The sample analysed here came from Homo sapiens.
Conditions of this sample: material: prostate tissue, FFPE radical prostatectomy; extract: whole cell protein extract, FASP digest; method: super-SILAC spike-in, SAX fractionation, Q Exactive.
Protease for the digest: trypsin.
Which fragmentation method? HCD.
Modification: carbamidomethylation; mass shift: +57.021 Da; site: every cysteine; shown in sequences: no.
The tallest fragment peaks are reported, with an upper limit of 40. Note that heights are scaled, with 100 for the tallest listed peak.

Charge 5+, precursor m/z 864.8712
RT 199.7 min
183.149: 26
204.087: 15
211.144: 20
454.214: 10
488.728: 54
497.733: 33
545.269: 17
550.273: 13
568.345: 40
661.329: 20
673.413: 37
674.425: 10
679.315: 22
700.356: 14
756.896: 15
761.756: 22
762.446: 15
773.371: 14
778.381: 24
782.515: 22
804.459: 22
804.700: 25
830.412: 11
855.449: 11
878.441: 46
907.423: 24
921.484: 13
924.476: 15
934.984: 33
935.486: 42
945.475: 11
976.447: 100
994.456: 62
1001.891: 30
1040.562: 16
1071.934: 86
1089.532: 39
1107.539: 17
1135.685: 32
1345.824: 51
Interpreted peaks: y7+ at 782.515 | y11+ at 1135.685 | y11++ at 568.345 | y13+ +PL at 1345.824 | y13++ at 673.413 | y28+++ at 1001.891 | y30+++ +PL at 1071.934 | b5+ at 550.273 | b6+ +E at 679.315 | b7+ +V at 778.381 | b8+ +E at 907.423 | b8++ at 454.214 | b9+ +S at 994.456 | b9++ at 497.733 | b10+ +I at 1107.539 | b18+++ at 661.329 | b9-H2O+ at 976.447 | b9-H2O++ at 488.728 | b10-H2O+ at 1089.532 | b10-H2O++ at 545.269 | int. IP-CO at 183.149 | int. IP at 211.144
Assignment: NAQHVEVESIPLPDM[+15.9949]PHAPSNILIQDIPLPGAQPPSILKK - 90%
Modifications: oxidation on M15; Error: +4.8 ppm; Share of listed intensity explained: 69%; Bond coverage: 11 of 39; Species: Homo sapiens; Residues the ladder does not order: N1-V5, P11-L12, P13-A18, P19-I27, P28-L29, P30-Q33, P34-K40